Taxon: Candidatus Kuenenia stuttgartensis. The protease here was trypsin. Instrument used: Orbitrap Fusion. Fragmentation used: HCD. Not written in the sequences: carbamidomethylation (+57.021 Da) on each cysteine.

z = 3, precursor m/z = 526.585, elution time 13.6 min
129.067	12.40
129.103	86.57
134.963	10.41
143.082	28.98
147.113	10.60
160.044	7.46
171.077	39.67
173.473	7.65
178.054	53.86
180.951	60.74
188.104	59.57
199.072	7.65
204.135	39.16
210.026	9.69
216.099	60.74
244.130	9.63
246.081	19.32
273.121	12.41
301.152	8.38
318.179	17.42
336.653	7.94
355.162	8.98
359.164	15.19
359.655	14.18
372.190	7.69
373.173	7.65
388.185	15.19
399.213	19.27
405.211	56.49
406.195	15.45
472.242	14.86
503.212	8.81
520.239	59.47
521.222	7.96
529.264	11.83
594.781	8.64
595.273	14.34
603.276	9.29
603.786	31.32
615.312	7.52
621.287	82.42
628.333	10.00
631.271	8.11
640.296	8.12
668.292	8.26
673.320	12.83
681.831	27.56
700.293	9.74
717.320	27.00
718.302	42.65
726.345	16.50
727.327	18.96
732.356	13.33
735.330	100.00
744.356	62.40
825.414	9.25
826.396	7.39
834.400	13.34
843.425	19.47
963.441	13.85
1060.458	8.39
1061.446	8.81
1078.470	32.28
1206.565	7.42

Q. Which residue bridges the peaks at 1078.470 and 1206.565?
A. With a residue mass of 128.095, lysine (K) matches the gap of 128.095.

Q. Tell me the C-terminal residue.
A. K, lysine.

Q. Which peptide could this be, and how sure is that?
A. NTGVKDEVNTDSNGK (confidence 99%)

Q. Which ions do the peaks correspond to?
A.
129.103,y1-H2O
147.113,y1
188.104,a2
199.072,b2-NH3
204.135,y2
216.099,b2
244.130,KD internal
273.121,b3
301.152,y3-NH3
318.179,y3
355.162,b4-NH3
359.164,y7-H2O^2
359.655,y7-NH3^2
372.190,b4
373.173,KDE internal
388.185,y4-NH3
405.211,y4
472.242,VKDE internal
503.212,y5-NH3
520.239,y5
594.781,y11-H2O^2
595.273,y11-NH3^2
603.276,y6-H2O
603.786,y11^2
615.312,b6
621.287,y6
673.320,y13-NH3^2
681.831,y13^2
717.320,y7-H2O
718.302,y7-NH3
726.345,b7-H2O
727.327,b7-NH3
732.356,y14^2
735.330,y7
744.356,b7
825.414,b8-H2O
826.396,b8-NH3
834.400,y8
843.425,b8
963.441,y9
1060.458,y10-H2O
1061.446,y10-NH3
1078.470,y10
1206.565,y11

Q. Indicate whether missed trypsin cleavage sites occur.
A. Yes; the enzyme missed 1, after K5.

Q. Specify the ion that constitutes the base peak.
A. The signal at m/z 735.330 is annotated y7: the last 7 residues (NTDSNGK), charge 1+.